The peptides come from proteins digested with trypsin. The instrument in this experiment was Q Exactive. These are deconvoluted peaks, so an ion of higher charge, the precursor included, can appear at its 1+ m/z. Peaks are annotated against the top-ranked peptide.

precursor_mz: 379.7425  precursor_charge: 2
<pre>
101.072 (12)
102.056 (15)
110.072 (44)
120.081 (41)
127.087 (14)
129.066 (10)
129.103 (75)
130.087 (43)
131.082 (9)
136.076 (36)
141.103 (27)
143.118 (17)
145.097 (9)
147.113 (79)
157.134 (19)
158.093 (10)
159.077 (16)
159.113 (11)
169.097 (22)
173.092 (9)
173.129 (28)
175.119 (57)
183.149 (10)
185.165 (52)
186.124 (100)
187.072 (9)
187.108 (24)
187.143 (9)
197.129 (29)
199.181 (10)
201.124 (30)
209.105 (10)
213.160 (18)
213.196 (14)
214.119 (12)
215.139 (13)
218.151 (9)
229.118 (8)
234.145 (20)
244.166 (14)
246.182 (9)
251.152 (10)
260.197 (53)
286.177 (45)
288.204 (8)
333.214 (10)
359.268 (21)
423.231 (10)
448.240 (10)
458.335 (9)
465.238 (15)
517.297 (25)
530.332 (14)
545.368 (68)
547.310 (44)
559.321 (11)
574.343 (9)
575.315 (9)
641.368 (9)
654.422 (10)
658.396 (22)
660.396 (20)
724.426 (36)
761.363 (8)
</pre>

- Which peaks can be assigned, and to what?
  186.124 [a2], 147.113 [y1], 129.103 [y1-H2O], 545.368 [y5], 260.197 [y2], 286.177 [VSV internal], 130.087 [y1-NH3], 359.268 [y3], 214.119 [b2], 458.335 [y4]

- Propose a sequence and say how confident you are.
  NVSVVIK (prob. 98%)